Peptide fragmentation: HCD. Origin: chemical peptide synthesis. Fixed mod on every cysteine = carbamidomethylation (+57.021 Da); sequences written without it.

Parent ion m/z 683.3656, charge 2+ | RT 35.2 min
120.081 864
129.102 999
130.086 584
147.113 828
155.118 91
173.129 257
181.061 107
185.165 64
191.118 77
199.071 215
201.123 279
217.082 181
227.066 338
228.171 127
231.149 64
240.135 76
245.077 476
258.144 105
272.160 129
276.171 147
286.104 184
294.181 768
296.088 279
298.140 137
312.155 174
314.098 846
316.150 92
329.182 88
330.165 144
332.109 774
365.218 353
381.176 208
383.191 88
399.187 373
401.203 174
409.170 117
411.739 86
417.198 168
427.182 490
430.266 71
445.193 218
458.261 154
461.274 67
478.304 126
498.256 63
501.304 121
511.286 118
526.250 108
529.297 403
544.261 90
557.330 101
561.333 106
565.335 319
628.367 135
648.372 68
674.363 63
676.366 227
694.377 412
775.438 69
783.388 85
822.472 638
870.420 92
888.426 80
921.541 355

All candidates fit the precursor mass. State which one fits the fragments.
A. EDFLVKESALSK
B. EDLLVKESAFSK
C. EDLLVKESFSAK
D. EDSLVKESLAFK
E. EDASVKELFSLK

D

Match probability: 99%
Annotated peaks: 120.081 is F immonium, 129.102 is y1-H2O, 130.086 is y1-NH3, 147.113 is y1, 173.129 is internal SL-CO, 201.123 is internal SL, 217.082 is a2, 227.066 is b2-H2O, 228.171 is internal VK, 240.135 is internal KE-H2O, 245.077 is b2, 258.144 is internal KE, 272.160 is internal SLA, 276.171 is y2-H2O, 294.181 is y2, 298.140 is internal DSL-H2O, 312.155 is internal ESL-H2O, 314.098 is b3-H2O, 316.150 is internal DSL, 330.165 is internal ESL, 332.109 is b3, 365.218 is y3, 401.203 is b7++, 411.739 is y7++, 417.198 is a4, 427.182 is b4-H2O, 445.193 is b4, 458.261 is internal KESL, 461.274 is y8++, 478.304 is y4, 526.250 is b5-H2O, 544.261 is b5, 561.333 is y10++, 565.335 is y5, 674.363 is parent-H2O++, 676.366 is y6-H2O, 694.377 is y6, 783.388 is b7-H2O, 822.472 is y7, 870.420 is b8-H2O, 888.426 is b8, 921.541 is y8